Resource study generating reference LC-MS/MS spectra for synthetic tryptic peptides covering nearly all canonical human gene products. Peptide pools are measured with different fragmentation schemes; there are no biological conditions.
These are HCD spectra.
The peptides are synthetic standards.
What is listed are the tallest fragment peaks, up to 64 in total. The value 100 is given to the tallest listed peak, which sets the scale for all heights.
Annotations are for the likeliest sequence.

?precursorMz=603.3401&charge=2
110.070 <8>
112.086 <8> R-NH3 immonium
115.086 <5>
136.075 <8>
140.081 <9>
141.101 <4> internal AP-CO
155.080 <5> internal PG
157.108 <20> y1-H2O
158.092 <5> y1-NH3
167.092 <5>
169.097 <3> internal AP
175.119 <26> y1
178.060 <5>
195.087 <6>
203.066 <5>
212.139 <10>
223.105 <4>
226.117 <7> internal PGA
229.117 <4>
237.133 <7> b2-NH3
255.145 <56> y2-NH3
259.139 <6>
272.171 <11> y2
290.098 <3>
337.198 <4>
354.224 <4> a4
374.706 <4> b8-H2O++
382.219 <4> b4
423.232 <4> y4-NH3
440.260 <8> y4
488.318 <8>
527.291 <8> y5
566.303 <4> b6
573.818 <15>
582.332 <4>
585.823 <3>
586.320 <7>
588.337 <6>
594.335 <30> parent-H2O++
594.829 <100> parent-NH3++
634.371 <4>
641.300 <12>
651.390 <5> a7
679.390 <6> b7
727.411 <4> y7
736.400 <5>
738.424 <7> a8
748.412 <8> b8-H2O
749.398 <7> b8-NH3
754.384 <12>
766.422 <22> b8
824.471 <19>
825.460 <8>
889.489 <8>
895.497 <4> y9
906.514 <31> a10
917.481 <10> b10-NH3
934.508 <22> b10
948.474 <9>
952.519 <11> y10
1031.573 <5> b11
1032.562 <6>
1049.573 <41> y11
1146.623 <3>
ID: RPGAPSLSPAPR 99%
Mods: none | Chemical formula: C52H88N18O15 | Theoretical neutral mass: 1204.6677 Da | Share of listed intensity explained: 71%